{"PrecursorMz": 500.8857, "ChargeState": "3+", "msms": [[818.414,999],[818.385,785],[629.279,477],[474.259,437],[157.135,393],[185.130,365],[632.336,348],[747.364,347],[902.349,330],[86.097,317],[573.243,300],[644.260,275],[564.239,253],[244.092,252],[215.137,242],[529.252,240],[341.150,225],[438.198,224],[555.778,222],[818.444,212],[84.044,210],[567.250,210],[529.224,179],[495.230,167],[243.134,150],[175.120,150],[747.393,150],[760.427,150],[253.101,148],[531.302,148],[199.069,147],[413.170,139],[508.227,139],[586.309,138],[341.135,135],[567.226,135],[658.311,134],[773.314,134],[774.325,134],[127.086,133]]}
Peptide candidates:
- NEIEIEEDHC(+57.02)GR (confidence 0.99)
Modifications: carbamidomethylation on C10
Chemical formula: C59H93N19O25S
Backbone bonds with an ion: 6 of 11
Source protein: Kinesin-like protein KIF23 (KIF23, Q02241)
Protein positions: 782-793
Protein's organism: Homo sapiens
Precursor neutral mass: 1499.635 Da
Residues whose order the peaks leave open: N1-E2, I3-I5, H9-G11
Ion assignments:
629.279 y10^2
902.349 y7
86.097 Imm-L/I
644.260 y5
244.092 b2
84.044 Imm-E-H2O
529.224 y4
175.120 y1
773.314 y6

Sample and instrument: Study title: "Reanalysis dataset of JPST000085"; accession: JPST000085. The biological source of the sample is Homo sapiens. Sample conditions: strain: 585A1 induced pluripotent stem cell line; material: cells. Digested with trypsin. Measured on TripleTOF 5600.